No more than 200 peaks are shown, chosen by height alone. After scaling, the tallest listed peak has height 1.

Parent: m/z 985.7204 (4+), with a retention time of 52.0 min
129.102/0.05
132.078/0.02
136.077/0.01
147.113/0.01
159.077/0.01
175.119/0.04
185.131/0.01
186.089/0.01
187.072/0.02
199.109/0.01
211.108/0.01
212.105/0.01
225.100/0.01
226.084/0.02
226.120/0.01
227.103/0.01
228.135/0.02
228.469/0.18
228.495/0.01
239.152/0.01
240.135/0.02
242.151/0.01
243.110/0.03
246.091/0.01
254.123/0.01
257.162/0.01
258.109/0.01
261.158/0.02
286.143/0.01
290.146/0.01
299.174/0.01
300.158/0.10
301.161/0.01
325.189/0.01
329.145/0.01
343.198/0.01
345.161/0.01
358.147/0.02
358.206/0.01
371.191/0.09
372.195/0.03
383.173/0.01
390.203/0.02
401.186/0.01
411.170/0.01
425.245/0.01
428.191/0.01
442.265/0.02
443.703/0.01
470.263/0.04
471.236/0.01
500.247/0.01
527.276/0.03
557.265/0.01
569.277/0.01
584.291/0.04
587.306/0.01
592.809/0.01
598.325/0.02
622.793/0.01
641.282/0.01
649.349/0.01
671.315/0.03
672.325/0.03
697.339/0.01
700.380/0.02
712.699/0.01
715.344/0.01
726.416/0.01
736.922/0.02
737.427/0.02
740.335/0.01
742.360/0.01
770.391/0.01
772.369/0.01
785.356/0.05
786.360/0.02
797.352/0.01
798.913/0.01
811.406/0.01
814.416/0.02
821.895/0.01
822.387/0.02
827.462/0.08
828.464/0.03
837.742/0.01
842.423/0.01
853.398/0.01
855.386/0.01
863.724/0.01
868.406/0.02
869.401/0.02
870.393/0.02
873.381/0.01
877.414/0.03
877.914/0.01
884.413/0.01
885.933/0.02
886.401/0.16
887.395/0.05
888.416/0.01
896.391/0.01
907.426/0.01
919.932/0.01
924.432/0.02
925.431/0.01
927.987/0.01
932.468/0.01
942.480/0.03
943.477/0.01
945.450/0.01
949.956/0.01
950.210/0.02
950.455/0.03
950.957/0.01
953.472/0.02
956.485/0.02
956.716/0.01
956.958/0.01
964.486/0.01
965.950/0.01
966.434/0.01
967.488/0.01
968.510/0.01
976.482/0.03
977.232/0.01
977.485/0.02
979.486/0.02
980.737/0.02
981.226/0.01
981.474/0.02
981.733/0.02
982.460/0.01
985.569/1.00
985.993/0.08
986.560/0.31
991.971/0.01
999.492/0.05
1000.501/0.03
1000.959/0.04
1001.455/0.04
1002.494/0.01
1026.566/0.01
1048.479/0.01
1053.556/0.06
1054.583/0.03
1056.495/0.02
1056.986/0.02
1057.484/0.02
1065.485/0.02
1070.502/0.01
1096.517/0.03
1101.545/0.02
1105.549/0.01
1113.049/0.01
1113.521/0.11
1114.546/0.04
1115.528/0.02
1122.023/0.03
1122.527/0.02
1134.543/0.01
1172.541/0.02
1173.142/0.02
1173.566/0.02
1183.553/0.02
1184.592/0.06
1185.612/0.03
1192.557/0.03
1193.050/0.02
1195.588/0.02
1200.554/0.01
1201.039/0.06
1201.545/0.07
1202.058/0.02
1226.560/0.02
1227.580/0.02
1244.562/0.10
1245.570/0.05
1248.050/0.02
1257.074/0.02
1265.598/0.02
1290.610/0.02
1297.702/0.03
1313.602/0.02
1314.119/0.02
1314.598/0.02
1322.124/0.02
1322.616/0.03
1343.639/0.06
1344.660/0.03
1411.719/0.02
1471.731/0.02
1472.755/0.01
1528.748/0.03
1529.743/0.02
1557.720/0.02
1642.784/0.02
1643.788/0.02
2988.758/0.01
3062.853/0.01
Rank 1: ADLAVQKTPEMINQGTNQTEQNGQVMNITNSGHENK
Match probability: 99%
PTMs: none
Calculated mass: 3938.8487 Da
Mass error: +1.0 ppm
Intensity explained: 41%
Bond coverage: 28 of 35
Taxon: Homo sapiens
Order not fixed by the main ion series: A1-D2, P9-E10, N17-Q18, E20-Q21, G23-Q24, S31-H33
Labelled peaks: 147.113 = y1, 261.158 = y2, 390.203 = y3, 671.315 = y6, 785.356 = y7, 886.401 = y8, 443.703 = y8 2+, 999.492 = y9, 500.247 = y9 2+, 1113.521 = y10, 557.265 = y10 2+, 1244.562 = y11, 622.793 = y11 2+, 1343.639 = y12, 1528.748 = y14, 1642.784 = y15, 821.895 = y15 2+, 950.455 = y17 2+, 1000.959 = y18 2+, 1122.023 = y20 2+, 1172.541 = y21 2+, 1201.039 = y22 2+, 187.072 = b2, 300.158 = b3, 371.191 = b4, 470.263 = b5, 598.325 = b6, 726.416 = b7, 827.462 = b8, 1053.556 = b10, 527.276 = b10 2+, 1184.592 = b11, 592.809 = b11 2+, 1297.702 = b12, 649.349 = b12 2+, 1411.719 = b13, 770.391 = b14 2+, 798.913 = b15 2+, 129.102 = y1-H2O, 868.406 = y8-H2O, 982.460 = y9-NH3, 1096.517 = y10-NH3, 1226.560 = y11-H2O, 877.414 = y16-NH3 2+, 991.971 = y18-H2O 2+, 1056.495 = y19-NH3 2+, 1313.602 = y24-NH3 2+, 584.291 = b11-NH3 2+, 1290.610 = b24-NH3 2+, 159.077 = a2, 343.198 = a4, 442.265 = a5, 981.226 = parent-H2O 4+, 981.474 = parent-NH3 4+, 185.131 = int. LA, 186.089 = int. QG, 199.109 = int. TP, 227.103 = int. PE, 228.135 = int. VQ, 243.110 = int. NQ, 246.091 = int. MN, 257.162 = int. QK, 258.109 = int. EQ, 299.174 = int. AVQ, 345.161 = int. VMN, 428.191 = int. QNGQ, 301.161 = b3 M+1, 372.195 = b4 M+1, 786.360 = y7 M+1, 828.464 = b8 M+1, 877.914 = y16-NH3 2+ M+1, 950.957 = y17 2+ M+1, 981.733 = parent-NH3 4+ M+1, 1000.501 = y9 M+1, 1001.455 = y18 2+ M+1, 1122.527 = y20 2+ M+1, 1201.545 = y22 2+ M+1, 1245.570 = y11 M+1, 1529.743 = y14 M+1, 1643.788 = y15 M+1

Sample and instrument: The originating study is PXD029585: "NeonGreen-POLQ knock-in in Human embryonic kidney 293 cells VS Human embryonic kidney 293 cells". Source species: Homo sapiens. The proteins were cleaved with trypsin. Precursors were fragmented using HCD; instrument: Orbitrap Exploris 480.